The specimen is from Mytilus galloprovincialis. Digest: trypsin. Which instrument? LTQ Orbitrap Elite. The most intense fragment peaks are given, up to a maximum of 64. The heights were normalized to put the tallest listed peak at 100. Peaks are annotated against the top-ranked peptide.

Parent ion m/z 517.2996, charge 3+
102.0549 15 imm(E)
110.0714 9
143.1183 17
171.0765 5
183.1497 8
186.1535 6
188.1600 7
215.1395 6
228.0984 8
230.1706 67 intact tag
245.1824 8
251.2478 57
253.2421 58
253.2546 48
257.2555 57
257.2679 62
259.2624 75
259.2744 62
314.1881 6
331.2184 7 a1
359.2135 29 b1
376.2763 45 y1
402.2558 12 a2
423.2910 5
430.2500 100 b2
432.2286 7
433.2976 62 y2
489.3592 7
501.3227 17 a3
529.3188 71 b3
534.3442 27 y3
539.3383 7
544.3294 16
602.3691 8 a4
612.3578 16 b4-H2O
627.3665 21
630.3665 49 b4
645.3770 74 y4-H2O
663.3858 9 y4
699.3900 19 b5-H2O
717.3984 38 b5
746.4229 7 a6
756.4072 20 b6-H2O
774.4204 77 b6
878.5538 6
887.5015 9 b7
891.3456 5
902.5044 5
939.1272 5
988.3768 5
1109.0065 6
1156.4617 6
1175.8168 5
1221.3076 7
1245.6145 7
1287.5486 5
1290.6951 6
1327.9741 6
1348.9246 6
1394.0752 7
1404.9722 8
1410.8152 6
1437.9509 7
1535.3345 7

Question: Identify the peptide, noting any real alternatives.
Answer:
- (tmt)-EAVTSGLETGK(tmt): very strong, 99%

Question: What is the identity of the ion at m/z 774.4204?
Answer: m/z 774.4204 corresponds to b6, i.e. the first 6 residues (EAVTSG), charge 1+.